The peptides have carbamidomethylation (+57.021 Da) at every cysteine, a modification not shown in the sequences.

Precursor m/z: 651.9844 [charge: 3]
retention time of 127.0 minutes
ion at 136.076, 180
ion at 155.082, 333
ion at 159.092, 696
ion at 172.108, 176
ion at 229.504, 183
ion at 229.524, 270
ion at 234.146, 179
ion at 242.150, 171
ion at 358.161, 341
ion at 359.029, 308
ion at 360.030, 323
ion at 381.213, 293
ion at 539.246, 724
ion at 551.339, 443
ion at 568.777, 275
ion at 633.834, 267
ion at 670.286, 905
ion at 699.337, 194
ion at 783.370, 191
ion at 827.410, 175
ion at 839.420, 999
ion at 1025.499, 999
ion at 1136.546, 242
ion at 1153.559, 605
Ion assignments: y2 +SK = 234.146 | y3 +F = 381.213 | y7 = 839.420 | y8 +W = 1025.499 | y9 +Q = 1153.559 | y10++ +I = 633.834 | y11++ +M = 699.337 | y9-NH3 = 1136.546 | y9-NH3++ = 568.777 | b5-H2O = 539.246 | b6-H2O = 670.286 | b7-H2O = 783.370 | a2 = 172.108 | int(IQ) = 242.150 | int(LED) = 358.161 | Imm-W = 159.092
Suggested sequence: QALEDMIQWSENKFSK (prob. 90%)
Calculated mass: 1952.9302 Da; Precursor error: +0.6 ppm; Intensity explained: 77%; Bonds covered: 7 of 15; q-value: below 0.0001; From protein: T-complex protein 1 subunit gamma (cct-3, Q9N4J8); Residues: 130-145; Taxon: Caenorhabditis elegans

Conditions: The sample under study is from Caenorhabditis elegans. The sample: material: whole animals, neuronal proteins labelled by TurboID; genotype: pan-neuronal pkc-1(A160E) gain of function; pan-neuronal TurboID; time: young adult; extract: streptavidin-enriched proteins, total peptides. Digestion protease: trypsin. Mass spectrometer: Q Exactive HF. Fragmentation method: HCD.